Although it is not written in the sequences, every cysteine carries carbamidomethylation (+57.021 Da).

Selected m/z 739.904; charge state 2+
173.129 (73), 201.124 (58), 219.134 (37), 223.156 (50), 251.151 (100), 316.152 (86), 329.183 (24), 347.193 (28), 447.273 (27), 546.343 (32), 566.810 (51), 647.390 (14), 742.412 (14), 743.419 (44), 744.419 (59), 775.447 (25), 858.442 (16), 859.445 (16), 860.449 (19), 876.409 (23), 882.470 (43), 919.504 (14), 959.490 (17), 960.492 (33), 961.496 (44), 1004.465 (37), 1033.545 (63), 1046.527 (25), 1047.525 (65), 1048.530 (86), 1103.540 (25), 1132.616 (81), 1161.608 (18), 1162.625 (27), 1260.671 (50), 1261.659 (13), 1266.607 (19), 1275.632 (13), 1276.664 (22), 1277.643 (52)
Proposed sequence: HIPVVTQGSNVQSL
Probability: 0.99
PTMs: none; Calculated monoisotopic mass: 1477.7889 Da; Explained intensity: 42%; Bond coverage: 9 of 13; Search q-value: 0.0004; From protein: Complement C3 (C3, Q2UVX4); Protein positions: 385-398; Protein's organism: Bos taurus; Neutral mass: 1477.793 Da; Termini: one end was not made by the enzyme; Residues the ladder does not order: H1-I2, P3-V4, G8-S9, S13-L14
Peak annotations:
* 219.13 = y2
* 347.19 = y3
* 251.15 = b2
* 447.27 = b4
* 546.34 = b5
* 647.39 = b6
* 775.45 = b7
* 919.50 = b9
* 1033.55 = b10
* 1132.62 = b11
* 566.81 = b11++
* 1260.67 = b12
* 201.12 = y2-H2O
* 329.18 = y3-H2O
* 223.16 = a2

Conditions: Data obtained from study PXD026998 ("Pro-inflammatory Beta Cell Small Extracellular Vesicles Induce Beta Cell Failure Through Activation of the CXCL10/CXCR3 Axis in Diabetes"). The analysed material came from Mus musculus. The sample: strain: MIN6; material: small extracellular vesicles from beta cells; treatment: pro-inflammatory cytokines. Enzyme: trypsin. The peptide ions were fragmented by HCD; the mass spectrometer was Orbitrap Fusion Lumos.